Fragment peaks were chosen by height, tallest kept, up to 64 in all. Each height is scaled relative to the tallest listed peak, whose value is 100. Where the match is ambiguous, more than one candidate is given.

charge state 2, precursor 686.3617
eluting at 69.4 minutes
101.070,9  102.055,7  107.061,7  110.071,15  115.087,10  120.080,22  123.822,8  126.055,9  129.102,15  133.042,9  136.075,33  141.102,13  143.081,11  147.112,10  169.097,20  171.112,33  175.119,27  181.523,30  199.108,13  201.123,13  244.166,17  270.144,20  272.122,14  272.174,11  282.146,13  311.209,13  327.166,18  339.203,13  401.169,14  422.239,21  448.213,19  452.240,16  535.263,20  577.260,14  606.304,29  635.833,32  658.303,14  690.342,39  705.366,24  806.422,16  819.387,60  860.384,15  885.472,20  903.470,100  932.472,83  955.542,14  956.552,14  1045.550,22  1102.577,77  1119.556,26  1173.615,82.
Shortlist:
* TPAGLLELETGDR, 99%
Mods: none | Elemental formula: C58H98N16O22 | Calculated mass: 1370.7042 Da | Precursor mass error: +3.4 ppm | Intensity explained: 51% | Backbone bonds with an ion: 10 of 12 | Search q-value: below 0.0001 | Protein's organism: Toxoplasma gondii | Observed mass: 1370.709 Da
Labelled peaks:
175.119  y1
448.213  y4
577.260  y5
690.342  y6
819.387  y7
932.472  y8
1045.550  y9
1102.577  y10
1173.615  y11
635.833  y12++
199.108  b2
270.144  b3
327.166  b4
422.239  b5-H2O
171.112  a2
141.102  PA-CO internal
169.097  PA internal
339.203  PAGL internal
102.055  imm E
Probable second peptide in the scan: AAEEVASPALSEPTVAISC[+57.0215]R, charge 3, m/z 686.68; its peaks: b2 143.081, b3 272.122, b4 401.169, y4 535.263, y5 606.304, b7 658.303, y7 806.422, y8 903.470

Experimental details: The sample derives from Toxoplasma gondii ME49. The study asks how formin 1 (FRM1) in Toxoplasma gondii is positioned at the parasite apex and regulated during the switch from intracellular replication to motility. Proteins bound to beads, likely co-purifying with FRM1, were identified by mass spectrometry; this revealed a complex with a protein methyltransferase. Bead-bound proteins boiled in reducing buffer, partly separated on 12% Bis-Tris gel, Coomassie-stained, excised, reduced, alkylated, trypsin-digested in gel; 2 h C18 nanoLC on Orbitrap Eclipse, data-dependent HCD MS2. Experimental condition: strain: ME49; extract: in-gel tryptic digest. Cleaved with trypsin. The data come from Orbitrap Eclipse.